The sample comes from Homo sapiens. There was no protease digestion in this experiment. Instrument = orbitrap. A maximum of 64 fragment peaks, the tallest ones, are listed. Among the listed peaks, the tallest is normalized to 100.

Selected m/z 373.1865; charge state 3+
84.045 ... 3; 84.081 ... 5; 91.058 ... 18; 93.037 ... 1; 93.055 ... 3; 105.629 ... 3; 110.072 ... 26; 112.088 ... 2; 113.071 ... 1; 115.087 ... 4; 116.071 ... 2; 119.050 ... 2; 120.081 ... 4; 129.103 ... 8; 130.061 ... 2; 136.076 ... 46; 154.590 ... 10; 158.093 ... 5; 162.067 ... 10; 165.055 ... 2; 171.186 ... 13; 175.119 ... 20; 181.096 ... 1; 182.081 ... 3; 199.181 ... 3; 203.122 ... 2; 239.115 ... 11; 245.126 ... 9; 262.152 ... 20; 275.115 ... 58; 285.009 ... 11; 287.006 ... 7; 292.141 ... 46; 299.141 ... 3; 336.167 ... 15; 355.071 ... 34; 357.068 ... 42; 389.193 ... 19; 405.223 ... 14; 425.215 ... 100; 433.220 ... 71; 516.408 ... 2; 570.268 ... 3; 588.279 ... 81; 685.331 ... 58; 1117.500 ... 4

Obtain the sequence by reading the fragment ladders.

Neutral mass 1116.538 Da (precursor m/z 373.1865, 3+).

With water plus a proton (19.018) as the starting point, the y ladder from the C-terminus reads:
y1 175.119: +156.101 = R
y2 262.152: +87.033 = S
y3 425.215: +163.063 = Y
y4 588.279: +163.064 = Y
y5 685.331: +97.052 = P
Step from the last y ion to MH+: 432.21 = a gap (residues unknown)

With a proton (1.007) as the starting point, the b ladder from the N-terminus reads:
b2 239.115: +238.108 = a mass that would fit H + T
b3 336.167: +97.052 = P
b4 433.220: +97.053 = P

What the steps support is <gap 238.108>PPPYYSR; they leave the rest open.

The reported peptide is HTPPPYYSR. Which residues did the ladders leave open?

HT accounts for the 238.108 gap (calc. 238.107).
Total: 1116.535 Da calculated, 1116.538 Da from the precursor.

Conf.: 99%
Peak annotations: 110.072 [Imm-H], 112.088 [Imm-R-NH3], 136.076 [Imm-Y], 158.093 [y1-NH3], 175.119 [y1], 239.115 [b2], 245.126 [y2-NH3], 262.152 [y2], 336.167 [b3], 405.223 [a4], 425.215 [y3], 433.220 [b4], 570.268 [y4-H2O], 588.279 [y4], 685.331 [y5]